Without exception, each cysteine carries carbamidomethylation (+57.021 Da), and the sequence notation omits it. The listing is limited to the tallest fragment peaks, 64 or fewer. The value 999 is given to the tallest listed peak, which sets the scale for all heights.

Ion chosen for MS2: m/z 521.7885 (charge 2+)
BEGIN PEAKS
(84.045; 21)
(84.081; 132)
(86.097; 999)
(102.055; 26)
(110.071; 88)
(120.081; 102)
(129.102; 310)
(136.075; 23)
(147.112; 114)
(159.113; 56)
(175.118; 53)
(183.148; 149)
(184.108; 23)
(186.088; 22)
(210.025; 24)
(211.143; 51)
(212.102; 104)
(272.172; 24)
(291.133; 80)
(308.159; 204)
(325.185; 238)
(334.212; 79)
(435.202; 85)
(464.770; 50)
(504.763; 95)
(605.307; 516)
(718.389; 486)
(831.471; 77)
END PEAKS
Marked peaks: 147.112 is y1 | 435.202 is y3 | 605.307 is y5 | 718.389 is y6 | 831.471 is y7 | 464.770 is y8^2 | 212.102 is b2 | 325.185 is b3 | 129.102 is y1-H2O | 308.159 is b3-NH3 | 184.108 is a2 | 183.148 is int(PI-CO) | 211.143 is int(PI) | 84.045 is Imm-Q-NH3 | 84.081 is Imm-K-NH3 | 86.097 is Imm-L/I
What it could be:
  NPILGLCQK [almost certain]
Chemical formula: C45H79N13O13S
Bonds covered: 6 of 8

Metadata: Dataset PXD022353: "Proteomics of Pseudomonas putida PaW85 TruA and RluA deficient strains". Sample from Pseudomonas putida KT2440. Recorded for this sample: strain: PaW85 (KT2440 isogenic); material: whole cells; genotype: truA deletion; medium: M9 glucose + casamino acids; time: mid-log phase. Digestion protease: trypsin. The experiment used LTQ Orbitrap XL as its mass spectrometer.